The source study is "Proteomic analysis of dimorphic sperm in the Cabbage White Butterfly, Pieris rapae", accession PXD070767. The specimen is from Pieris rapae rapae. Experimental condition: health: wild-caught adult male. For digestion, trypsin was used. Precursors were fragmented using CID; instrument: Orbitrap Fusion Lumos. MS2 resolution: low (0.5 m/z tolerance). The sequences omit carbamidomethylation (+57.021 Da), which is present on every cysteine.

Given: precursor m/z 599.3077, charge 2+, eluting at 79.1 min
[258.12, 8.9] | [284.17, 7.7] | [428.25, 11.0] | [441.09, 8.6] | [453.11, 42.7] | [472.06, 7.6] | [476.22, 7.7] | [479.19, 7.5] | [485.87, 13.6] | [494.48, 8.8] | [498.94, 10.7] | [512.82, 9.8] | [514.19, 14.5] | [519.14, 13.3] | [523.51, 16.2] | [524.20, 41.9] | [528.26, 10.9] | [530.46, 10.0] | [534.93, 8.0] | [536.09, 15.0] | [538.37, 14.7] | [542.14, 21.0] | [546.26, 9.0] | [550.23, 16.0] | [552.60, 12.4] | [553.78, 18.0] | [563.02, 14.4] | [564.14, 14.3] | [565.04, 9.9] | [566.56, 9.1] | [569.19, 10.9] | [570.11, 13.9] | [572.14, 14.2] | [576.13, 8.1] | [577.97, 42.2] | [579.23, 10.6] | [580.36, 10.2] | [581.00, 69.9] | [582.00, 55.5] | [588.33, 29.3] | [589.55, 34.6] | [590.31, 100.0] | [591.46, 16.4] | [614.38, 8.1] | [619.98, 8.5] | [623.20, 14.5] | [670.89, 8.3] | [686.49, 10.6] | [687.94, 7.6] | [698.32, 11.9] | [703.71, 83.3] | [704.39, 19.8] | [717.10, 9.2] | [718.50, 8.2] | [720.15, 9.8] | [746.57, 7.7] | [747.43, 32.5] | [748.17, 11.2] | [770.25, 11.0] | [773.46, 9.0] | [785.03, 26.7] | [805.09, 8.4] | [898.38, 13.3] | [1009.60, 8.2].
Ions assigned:
y3 +MFR	453.11
y4 +A	524.20
y5 +V	623.20
y6 +F	770.25
y7 +Q	898.38
y8(2+) +E	514.19
b4	428.25
prec-H2O(2+)	590.31
First choice: VAEQFVAMFR (high)
Modified residues: none | Molecular formula: C55H84N14O14S | Precursor mass error: -0.3 ppm | Explained intensity: 22% | Bond coverage: 6 of 9 | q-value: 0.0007 | Measured neutral mass: 1196.601 Da